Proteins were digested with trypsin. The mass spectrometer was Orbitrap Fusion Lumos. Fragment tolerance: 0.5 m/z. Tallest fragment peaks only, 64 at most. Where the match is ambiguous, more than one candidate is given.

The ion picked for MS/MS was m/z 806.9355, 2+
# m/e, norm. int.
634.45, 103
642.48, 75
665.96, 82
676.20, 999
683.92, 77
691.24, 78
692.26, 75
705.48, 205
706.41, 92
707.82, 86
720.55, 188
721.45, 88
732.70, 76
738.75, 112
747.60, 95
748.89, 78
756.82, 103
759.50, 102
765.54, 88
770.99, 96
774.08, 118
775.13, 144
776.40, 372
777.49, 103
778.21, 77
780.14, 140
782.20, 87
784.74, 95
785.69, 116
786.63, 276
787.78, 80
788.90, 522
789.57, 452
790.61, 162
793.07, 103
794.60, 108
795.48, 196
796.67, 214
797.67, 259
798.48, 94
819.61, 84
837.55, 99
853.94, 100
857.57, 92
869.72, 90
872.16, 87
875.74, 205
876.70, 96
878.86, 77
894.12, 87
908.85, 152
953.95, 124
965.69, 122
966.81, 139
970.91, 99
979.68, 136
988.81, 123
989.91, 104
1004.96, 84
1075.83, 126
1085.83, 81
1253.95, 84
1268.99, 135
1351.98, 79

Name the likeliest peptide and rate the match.
1) FVYGASLVAATTSTPK	very high, 99%

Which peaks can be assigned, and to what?
- 634.45: y6
- 705.48: y7
- 776.40: y8
- 875.74: y9
- 988.81: y10
- 1075.83: y11
- 738.75: b7
- 837.55: b8
- 908.85: b9
- 979.68: b10
- 1268.99: b13
- 720.55: b7-H2O
- 819.61: b8-H2O
- 1351.98: b14-H2O
- 706.41: y7+i
- 721.45: b7-H2O+i
- 777.49: y8+i
- 876.70: y9+i

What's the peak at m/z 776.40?
m/z: 776.40 | Ion: y8 | Description: the last 8 residues (AATTSTPK), charge 1+